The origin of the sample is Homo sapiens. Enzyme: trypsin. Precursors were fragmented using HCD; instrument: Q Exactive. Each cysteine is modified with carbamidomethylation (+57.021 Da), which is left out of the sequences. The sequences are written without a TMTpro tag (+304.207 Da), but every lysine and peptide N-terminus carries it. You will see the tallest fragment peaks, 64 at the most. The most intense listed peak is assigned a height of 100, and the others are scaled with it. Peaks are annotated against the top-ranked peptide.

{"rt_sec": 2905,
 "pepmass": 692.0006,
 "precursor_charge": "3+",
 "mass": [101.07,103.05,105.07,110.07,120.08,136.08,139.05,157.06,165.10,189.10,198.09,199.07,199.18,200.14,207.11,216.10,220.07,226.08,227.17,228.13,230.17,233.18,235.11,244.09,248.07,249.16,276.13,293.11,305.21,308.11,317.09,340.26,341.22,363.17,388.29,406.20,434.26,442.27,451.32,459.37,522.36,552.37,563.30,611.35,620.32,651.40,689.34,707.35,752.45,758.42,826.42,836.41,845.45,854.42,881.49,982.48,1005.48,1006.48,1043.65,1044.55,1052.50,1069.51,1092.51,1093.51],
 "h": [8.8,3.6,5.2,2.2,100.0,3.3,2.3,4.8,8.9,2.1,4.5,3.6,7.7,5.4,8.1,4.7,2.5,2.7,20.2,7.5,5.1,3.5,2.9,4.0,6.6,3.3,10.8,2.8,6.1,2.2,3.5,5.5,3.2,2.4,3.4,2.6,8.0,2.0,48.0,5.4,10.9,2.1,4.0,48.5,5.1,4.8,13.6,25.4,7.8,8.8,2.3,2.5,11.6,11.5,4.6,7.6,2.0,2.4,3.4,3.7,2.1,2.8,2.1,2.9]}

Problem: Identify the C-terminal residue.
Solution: Lysine, i.e. K.

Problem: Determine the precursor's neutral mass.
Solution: The calculation (m/z − 1.00728) × 3 returns 2072.980 Da.

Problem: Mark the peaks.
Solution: {"y_1": 451.32, "y_2": 611.35, "y_3": 758.42, "y_4": 845.45, "y_5": 1005.48, "y_6": 1092.51, "b_1": 434.26, "b_2": 563.30, "b_3": 620.32, "b_4": 707.35, "b_5": 854.42, "b_6": 982.48, "b_7": 1069.51, "b_4-H2O": 689.34, "b_5-H2O": 836.41, "a_5": 826.42, "int QS-H2O": 198.09, "int SF-CO": 207.11, "int QS": 216.10, "int SC-CO": 220.07, "int SF": 235.11, "int SC": 248.07, "int FQ": 276.13, "int FC": 308.11, "int SFQ": 363.17, "immonium Q": 101.07, "immonium F": 120.08, "intact tag": 305.21, "y_5+i": 1006.48}

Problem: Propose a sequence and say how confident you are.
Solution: EEGSFQSCSFCK
Estimated probability: 99%
Alternatives: n/a

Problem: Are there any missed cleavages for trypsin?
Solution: No site was missed.